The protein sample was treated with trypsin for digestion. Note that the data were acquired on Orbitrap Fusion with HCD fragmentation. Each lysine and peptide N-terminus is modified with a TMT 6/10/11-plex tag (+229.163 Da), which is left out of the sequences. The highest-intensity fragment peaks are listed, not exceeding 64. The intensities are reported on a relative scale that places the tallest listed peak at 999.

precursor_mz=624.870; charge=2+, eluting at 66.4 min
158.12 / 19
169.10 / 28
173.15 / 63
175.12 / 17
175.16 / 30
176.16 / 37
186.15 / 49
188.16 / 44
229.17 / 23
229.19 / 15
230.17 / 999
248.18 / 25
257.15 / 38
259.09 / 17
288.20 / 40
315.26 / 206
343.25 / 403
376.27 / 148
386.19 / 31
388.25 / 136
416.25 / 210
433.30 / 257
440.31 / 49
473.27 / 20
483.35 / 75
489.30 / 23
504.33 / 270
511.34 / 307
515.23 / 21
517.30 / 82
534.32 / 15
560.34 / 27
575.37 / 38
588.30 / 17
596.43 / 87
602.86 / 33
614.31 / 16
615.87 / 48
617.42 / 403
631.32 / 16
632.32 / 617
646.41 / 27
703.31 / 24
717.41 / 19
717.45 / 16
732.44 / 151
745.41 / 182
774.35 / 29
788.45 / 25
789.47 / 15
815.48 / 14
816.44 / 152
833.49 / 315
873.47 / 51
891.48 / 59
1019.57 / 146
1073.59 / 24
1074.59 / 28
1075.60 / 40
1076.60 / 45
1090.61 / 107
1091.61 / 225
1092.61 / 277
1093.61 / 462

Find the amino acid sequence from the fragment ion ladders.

Given a precursor m/z of 624.870 and a charge of 2+, the neutral mass equals 1247.725 Da.

Series: y; read from: C-terminus; start: water plus a proton (19.018):
y1 376.27: +357.25 = K(+229.16)
y2 433.30: +57.03 = G
y3 504.33: +71.03 = A
y4 617.42: +113.09 = L/I
y5 732.44: +115.02 = D
y6 833.49: +101.05 = T
Delta (MH+ - last y): 415.24 = W with the terminal +229.16

b ladder from the N-terminus, baseline proton = 1.007:
b1 416.25: +415.24 = W with the terminal +229.16
b2 517.30: +101.05 = T
b3 632.32: +115.02 = D
b4 745.41: +113.09 = L/I
b5 816.44: +71.03 = A
b6 873.47: +57.03 = G
Beyond the last b ion, up to the whole peptide (MH+, less water): 357.25 = K(+229.16)

Sequence matched: WTDLAGK (theoretical mass 1247.728 Da). Caveat: nothing in these steps tells L from I.

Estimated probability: 0.99
Matched peaks: 230.17 whole tag, 632.32 b3, 617.42 y4, 833.49 y6, 504.33 y3, 433.30 y2, 416.25 b1, 745.41 b4, 816.44 b5, 732.44 y5, 376.27 y1, 388.25 a1, 517.30 b2, 873.47 b6, 615.87 precursor-H2O 2+, 788.45 a5, 489.30 a2, 717.41 a4, 614.31 b3-H2O, 815.48 y6-H2O